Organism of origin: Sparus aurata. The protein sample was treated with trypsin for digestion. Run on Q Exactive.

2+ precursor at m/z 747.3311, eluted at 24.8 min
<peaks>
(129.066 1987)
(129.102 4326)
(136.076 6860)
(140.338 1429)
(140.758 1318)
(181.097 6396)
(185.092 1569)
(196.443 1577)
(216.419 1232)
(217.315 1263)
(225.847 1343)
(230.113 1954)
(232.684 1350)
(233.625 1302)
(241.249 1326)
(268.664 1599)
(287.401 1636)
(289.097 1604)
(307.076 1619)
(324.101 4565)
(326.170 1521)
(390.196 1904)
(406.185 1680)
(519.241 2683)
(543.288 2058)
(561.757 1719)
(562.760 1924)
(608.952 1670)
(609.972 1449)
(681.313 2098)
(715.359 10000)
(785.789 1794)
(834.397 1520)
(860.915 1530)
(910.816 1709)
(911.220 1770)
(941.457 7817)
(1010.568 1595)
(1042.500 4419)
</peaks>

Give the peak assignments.
y(1)-18	129.102
imm. Y	136.076
b(2)	324.101
internal-EPV	326.170
y(3)	390.196
y(4)	519.241
y(6)	715.359
y(8)	941.457
y(9)	1042.500

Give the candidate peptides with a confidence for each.
YC[+57.0215]QTPEPVEENK 99%

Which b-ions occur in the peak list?
b2.